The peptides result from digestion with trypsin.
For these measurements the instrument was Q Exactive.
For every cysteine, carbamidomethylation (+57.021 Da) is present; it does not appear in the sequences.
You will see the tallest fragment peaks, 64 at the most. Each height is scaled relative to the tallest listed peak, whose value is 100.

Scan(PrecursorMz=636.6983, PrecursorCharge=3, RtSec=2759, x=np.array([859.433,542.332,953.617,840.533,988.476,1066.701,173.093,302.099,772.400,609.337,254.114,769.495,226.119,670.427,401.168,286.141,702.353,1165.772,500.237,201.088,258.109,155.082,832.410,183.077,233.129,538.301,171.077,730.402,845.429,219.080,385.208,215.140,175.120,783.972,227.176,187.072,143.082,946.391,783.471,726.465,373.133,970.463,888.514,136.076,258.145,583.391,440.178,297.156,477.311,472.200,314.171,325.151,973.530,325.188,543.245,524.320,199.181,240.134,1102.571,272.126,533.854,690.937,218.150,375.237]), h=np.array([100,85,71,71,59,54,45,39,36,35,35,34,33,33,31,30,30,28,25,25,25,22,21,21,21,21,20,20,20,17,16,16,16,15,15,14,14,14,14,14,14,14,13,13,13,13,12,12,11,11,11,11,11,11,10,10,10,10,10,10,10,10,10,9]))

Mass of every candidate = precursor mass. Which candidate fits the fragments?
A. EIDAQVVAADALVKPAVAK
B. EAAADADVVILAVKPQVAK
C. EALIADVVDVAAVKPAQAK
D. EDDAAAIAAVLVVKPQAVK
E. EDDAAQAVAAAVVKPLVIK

Option B. The counts of b and y ions that match are 1 for A, 14 for B, 3 for C, 3 for D and 0 for E.

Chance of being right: 0.99
Peak assignments:
173.09: a2
183.08: b2-H2O
201.09: b2
218.15: y2
254.11: b3-H2O
258.11: int AAD
272.13: b3
286.14: int ADV
302.10: int DAD
314.17: int DVV
325.15: b4-H2O
325.19: int PQV
385.21: int ADVV
401.17: int DADV
440.18: b5-H2O
477.31: y9++
533.85: y10++
542.33: y5
583.39: y11++
670.43: y6
769.50: y7
783.47: y15++
783.97: y15++ isotope
840.53: y8
953.62: y9
1066.70: y10
1165.77: y11
Further peaks fit a co-eluting peptide: DMPYTEAEKDWQQLR, charge 3, m/z 637.30; its peaks: y1 175.12, y5 730.40, y6 845.43, y7 973.53, y8 1102.57